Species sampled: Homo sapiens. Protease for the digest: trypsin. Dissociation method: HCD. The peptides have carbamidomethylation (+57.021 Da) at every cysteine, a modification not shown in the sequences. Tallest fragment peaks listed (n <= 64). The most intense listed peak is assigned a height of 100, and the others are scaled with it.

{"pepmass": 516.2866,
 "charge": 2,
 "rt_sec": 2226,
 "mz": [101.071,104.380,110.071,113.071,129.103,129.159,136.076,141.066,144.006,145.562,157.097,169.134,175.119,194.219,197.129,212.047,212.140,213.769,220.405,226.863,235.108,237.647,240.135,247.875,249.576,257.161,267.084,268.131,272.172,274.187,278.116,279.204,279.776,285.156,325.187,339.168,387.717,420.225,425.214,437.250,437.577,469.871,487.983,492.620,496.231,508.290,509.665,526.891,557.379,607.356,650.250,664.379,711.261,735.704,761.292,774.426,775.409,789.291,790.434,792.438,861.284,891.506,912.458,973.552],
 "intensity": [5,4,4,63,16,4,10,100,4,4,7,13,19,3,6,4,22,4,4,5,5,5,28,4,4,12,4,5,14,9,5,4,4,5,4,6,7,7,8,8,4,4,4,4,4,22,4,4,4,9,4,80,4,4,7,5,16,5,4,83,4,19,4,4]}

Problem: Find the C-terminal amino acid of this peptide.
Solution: Arginine (R)

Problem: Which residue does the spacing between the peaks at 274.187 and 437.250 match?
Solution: A difference of 163.063 is observed; it matches tyrosine (Y), residue mass 163.063.

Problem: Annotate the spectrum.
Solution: y_1 at 175.119; y_2 at 274.187; y_3 at 437.250; y_4 at 508.290; y_5 at 607.356; y_6 at 664.379; y_7 at 792.438; y_8 at 891.506; b_1 at 141.066; b_2 at 240.135; b_4 at 425.214; y_2-NH3 at 257.161; y_3-NH3 at 420.225; y_7-NH3 at 775.409; a_1 at 113.071; a_2 at 212.140; internal GV-CO at 129.103; internal GV at 157.097; internal AY at 235.108; internal VQG at 285.156; imm. Q at 101.071; imm. Y at 136.076

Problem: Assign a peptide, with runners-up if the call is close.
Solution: {"(carb)-PVQGVAYVR": 0.99}

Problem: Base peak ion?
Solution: m/z: 141.066 | Ion: b_1 | Description: the first residue (P), charge 1+